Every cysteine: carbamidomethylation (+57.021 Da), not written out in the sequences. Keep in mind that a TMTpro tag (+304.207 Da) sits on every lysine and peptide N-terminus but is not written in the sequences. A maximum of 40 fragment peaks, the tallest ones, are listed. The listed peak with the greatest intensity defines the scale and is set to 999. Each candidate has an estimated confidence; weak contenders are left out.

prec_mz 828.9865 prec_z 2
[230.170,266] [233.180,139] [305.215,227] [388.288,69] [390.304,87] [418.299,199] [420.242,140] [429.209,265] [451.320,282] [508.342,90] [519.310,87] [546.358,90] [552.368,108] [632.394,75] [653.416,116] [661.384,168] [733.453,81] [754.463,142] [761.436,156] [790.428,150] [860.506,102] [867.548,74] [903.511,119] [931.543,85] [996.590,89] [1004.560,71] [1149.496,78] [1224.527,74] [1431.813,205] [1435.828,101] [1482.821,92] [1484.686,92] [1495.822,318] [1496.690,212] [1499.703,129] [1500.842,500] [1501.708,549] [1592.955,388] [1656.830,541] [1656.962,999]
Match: LQDELTTTK - secure, 99%
Elemental formula: C60[13C]14H127N13[15N]4O24
Theoretical neutral mass: 1655.9591 Da
Mass error: -0.4 ppm
Matched intensity: 38%
Backbone bonds with an ion: 8 of 8
Source protein: Protein phosphatase 1 regulatory subunit 21 (PPP1R21, A0A9F2QZQ1)
Position in protein: 731-739
Organism: Python bivittatus
Order not shown by the fragments: none
Ions assigned: 305.215 cleaved tag, 390.304 a1, 418.299 b1, 451.320 y1, 546.358 b2, 552.368 y2, 653.416 y3, 661.384 b3, 754.463 y4, 790.428 b4, 867.548 y5, 903.511 b5, 996.590 y6, 1004.560 b6, 1656.962 p

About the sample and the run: Species sampled: Python bivittatus. Digestion was done with trypsin. Measured on Q Exactive HF-X. Where isotope peaks gave a fragment's charge, it was converted to its singly charged m/z.